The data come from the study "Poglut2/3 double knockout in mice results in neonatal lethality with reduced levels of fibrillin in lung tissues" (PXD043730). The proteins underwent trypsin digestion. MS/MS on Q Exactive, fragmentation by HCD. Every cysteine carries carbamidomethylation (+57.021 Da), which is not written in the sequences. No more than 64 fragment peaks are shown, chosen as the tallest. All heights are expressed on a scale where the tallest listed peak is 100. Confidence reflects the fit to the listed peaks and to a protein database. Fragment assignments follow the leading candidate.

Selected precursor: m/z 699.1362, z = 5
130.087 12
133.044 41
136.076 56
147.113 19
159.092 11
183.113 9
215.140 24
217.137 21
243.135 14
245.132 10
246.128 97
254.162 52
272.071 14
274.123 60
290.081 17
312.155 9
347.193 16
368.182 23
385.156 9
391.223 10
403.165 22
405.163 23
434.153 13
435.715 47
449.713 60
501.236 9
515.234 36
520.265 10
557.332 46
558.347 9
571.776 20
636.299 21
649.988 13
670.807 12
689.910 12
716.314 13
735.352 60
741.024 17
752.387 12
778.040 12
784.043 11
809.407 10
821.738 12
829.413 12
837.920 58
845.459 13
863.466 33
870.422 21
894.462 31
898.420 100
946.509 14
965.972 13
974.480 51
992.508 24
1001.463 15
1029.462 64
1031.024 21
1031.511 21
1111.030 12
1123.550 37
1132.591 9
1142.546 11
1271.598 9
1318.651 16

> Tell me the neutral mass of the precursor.
In daltons, 3490.645, from (m/z − 1.00728) × 5.

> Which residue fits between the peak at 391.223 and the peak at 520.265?
The spacing comes out at 129.042. That corresponds to glutamate (E), residue mass 129.043.

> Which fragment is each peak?
y1 at 147.113, y3 at 347.193, y5 at 557.332, y7 at 845.459, y8 at 946.509, y9 at 1132.591, y11 at 1318.651, y13^2 at 752.387, y14^2 at 809.407, y15^2 at 837.920, y16^2 at 894.462, y17^2 at 974.480, y17^3 at 649.988, y18^2 at 1031.024, y19^2 at 1111.030, y19^3 at 741.024, y20^3 at 784.043, y21^3 at 821.738, b2 at 254.162, b3 at 391.223, b4 at 520.265, b7 at 735.352, b7^2 at 368.182, b8 at 898.420, b8^2 at 449.713, b9 at 1029.462, b9^2 at 515.234, b10 at 1142.546, b10^2 at 571.776, b11 at 1271.598, b11^2 at 636.299, b12^2 at 716.314, y1-NH3 at 130.087, y15-NH3^2 at 829.413, y17-NH3^2 at 965.972, a8 at 870.422, a9 at 1001.463, int(LE-CO) at 215.140, int(ML-CO) at 217.137, int(LE) at 243.135, int(ML) at 245.132, int(CL-CO) at 246.128, int(EC-H2O) at 272.071, int(CL) at 274.123, int(EC) at 290.081, int(LEC-H2O) at 385.156, int(LEC) at 403.165, int(CLC) at 434.153, immonium C(cam) at 133.044, immonium Y at 136.076, immonium W at 159.092

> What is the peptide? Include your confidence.
RPHETGGYMLECLCLGNGKGEWTCKPIAEK (prob. 99%)